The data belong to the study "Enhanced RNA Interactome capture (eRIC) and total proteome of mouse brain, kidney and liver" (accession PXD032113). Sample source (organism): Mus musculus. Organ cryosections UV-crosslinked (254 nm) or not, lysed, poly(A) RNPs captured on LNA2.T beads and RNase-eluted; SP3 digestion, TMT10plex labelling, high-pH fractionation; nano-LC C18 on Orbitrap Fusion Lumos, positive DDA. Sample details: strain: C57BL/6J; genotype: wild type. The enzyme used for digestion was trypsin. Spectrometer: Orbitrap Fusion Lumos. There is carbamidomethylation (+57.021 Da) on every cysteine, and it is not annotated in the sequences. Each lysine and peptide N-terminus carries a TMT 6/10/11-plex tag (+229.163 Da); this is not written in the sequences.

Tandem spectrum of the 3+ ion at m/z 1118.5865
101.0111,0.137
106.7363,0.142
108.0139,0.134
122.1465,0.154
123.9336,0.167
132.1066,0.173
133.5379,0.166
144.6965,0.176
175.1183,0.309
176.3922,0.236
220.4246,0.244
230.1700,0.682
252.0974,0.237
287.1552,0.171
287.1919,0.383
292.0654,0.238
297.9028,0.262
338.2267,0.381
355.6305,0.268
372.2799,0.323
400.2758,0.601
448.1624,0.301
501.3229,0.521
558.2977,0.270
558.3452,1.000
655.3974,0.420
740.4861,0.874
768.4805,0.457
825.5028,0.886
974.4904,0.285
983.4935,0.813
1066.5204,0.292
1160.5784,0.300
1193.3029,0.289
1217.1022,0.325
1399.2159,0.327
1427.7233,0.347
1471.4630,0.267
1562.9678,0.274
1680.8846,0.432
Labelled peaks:
175.1183 y1 +R
558.2977 y6
1066.5204 y12
1680.8846 y16
983.4935 y19^2 +P[Oxidation]GD
287.1919 b1 +G
400.2758 b2 +L
501.3229 b3 +T
558.3452 b4 +G
655.3974 b5 +P
768.4805 b6 +I
825.5028 b7 +G
974.4904 y19-H2O^2
372.2799 a2
740.4861 a6
230.1700 whole tag
Best candidate: GLTGPIGPP[Oxidation]GPAGAP[Oxidation]GDKGEAGPSGPP[Oxidation]GPTGAR, outside chance, 30%
Measured neutral mass: 3352.738 Da